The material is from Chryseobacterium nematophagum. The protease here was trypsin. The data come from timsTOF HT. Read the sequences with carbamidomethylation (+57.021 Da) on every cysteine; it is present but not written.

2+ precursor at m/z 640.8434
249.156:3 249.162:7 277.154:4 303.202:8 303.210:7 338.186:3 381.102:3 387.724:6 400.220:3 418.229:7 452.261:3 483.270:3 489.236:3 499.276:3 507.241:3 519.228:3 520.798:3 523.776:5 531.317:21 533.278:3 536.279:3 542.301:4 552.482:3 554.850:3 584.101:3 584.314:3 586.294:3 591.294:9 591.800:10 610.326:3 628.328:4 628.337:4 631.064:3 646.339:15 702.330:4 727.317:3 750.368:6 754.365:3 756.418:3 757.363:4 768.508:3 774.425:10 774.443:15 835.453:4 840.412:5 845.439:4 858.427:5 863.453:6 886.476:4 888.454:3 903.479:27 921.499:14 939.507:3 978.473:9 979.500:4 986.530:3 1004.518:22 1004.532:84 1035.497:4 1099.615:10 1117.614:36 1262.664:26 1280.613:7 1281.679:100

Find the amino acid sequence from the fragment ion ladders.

The neutral mass calculated from the precursor m/z 640.8434 and charge 2+ is 1279.672 Da.

We read the y series from the C-terminus, starting from water plus a proton (19.018):
y ion 303.202: +284.184 = a gap that may be K + R (this step gives no order)
y ion 418.229: +115.027 = tentatively D
y ion 531.317: +113.088 = L/I
y ion 646.339: +115.022 = D
y ion 774.443: +128.104 = K
y ion 903.479: +129.036 = E
y ion 1004.532: +101.053 = T
y ion 1117.614: +113.082 = L/I
Subtracting the last y ion from MH+: 163.07 = Y

b ions in order from the N-terminus, measured from a proton (1.007):
b2 277.154: +276.147 = a gap that may be L/I + Y (this step gives no order)
b4 507.241: +230.087 = a gap that may be E + T (this step gives no order)
b6 750.368: +243.127 = a gap that may be D + K, or R + S (this step gives no order)
b7 863.453: +113.085 = L/I
b8 978.473: +115.020 = tentatively D
b9 1035.497: +57.024 = G
End of the b ladder to MH+ - H2O: 227.17 = a gap that may be K + V (this step gives no order)

These steps get as far as YLTEKDL[115.020 Da]G[227.17 Da], leaving the gaps open. Mass does not tell L from I, so L stands for either.

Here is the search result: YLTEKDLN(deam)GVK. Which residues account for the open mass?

115.020 Da is N(deam), whose residues add up to 115.027.
227.17 Da is VK, whose residues add up to 227.163.
The peptide's calculated mass is 1279.666 Da.

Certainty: near certain, 99%
Explained peaks: 249.16 (a2); 277.15 (b2); 303.20 (y3); 387.72 (y7²⁺); 400.22 (y4-H2O); 418.23 (y4); 489.24 (b4-H2O); 507.24 (b4); 531.32 (y5); 628.33 (y6-H2O); 646.34 (y6); 750.37 (b6); 756.42 (y7-H2O); 774.44 (y7); 835.45 (a7); 845.44 (b7-H2O); 863.45 (b7); 903.48 (y8); 978.47 (b8); 986.53 (y9-H2O); 1004.53 (y9); 1035.50 (b9); 1099.62 (y10-H2O); 1117.61 (y10)